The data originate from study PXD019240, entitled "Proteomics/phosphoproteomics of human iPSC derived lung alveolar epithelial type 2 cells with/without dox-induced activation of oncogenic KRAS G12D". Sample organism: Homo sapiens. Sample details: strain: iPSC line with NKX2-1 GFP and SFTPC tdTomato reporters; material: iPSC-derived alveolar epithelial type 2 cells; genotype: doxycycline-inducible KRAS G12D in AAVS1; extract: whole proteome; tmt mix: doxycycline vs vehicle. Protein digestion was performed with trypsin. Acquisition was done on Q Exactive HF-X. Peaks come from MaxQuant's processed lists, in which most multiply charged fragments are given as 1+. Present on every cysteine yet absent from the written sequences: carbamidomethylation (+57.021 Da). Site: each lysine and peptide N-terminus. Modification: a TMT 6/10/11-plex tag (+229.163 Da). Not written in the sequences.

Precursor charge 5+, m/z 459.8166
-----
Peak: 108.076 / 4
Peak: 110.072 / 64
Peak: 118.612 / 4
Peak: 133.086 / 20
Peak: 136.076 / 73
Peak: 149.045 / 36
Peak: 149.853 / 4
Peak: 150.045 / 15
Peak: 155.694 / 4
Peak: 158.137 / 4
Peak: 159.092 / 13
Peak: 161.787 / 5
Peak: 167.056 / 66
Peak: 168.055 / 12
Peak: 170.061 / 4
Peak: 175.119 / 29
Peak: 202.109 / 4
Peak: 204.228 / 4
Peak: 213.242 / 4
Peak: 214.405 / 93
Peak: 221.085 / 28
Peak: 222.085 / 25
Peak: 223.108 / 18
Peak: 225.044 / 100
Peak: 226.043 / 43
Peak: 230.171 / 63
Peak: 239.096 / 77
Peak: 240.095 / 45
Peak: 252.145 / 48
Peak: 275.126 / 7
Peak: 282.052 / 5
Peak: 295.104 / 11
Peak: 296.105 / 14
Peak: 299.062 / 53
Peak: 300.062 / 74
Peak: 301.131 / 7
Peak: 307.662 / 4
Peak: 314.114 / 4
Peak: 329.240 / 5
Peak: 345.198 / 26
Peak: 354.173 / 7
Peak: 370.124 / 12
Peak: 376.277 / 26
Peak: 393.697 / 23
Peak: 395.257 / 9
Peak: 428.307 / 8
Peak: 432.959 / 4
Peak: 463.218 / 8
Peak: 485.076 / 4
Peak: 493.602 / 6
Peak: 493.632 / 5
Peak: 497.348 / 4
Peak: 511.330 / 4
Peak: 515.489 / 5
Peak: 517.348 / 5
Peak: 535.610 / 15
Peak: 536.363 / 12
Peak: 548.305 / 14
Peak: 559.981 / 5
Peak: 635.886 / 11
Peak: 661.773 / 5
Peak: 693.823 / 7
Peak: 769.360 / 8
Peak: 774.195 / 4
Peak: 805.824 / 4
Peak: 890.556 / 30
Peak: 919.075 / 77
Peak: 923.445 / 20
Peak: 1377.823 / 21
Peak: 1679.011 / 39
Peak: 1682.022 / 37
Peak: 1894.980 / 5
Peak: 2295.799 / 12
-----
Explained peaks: {"175.119": "y1", "393.697": "y6++", "923.445": "y7", "354.173": "y8+++", "693.823": "y10++", "345.198": "b1", "769.360": "y6-NH3", "110.072": "imm(H)", "136.076": "imm(Y)", "159.092": "imm(W)", "230.171": "intact tag"}
Best candidate: DWQSYYYHHPQDRDR (confidence 90%)
Chemical formula: C100[13C]4H140N29[15N]O30
Error: +0.4 ppm
Share of listed intensity explained: 21%
Bond coverage: 6 of 14
Protein's organism: Homo sapiens
Order not shown by the fragments: W2-Y5, P10-D14